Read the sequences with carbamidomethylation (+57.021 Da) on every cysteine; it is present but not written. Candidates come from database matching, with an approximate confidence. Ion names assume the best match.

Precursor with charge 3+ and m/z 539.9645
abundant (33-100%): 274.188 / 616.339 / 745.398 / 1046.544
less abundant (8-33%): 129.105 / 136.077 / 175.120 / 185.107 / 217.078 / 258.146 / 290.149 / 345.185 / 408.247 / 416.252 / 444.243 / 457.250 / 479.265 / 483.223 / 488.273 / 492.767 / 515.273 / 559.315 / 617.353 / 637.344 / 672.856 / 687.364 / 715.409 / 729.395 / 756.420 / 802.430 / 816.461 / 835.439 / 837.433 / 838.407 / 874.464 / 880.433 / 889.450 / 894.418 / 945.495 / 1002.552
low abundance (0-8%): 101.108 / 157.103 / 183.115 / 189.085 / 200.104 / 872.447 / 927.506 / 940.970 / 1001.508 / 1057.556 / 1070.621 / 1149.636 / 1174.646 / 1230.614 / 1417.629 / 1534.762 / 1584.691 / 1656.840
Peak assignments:
- 175.120: y1
- 274.188: y2
- 559.315: y5
- 616.339: y6
- 715.409: y7
- 816.461: y8
- 945.495: y9
- 1046.544: y10
- 1174.646: y11
- 745.398: y14^2+
- 444.243: b4
- 802.430: b7
- 1002.552: b9
- 672.856: b13^2+
- 927.506: y9-H2O
- 515.273: y10-NH3^2+
- 492.767: b9-H2O^2+
- 101.108: a1
- 416.252: a4
- 258.146: TVG internal
Peptide matches: {"KTDVKTETVGAVDVR": 0.99}
Modifications: none
Monoisotopic mass: 1616.8733 Da
Error: -1.0 ppm
Cleavages seen: 10 of 14
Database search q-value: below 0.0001
Measured neutral mass: 1616.872 Da
Order taken from the database: T2-V4, A11-D13

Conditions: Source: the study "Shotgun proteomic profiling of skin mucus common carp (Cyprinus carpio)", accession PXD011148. Material from Cyprinus carpio was analysed. The proteins had been digested by trypsin. Instrument: TripleTOF 5600.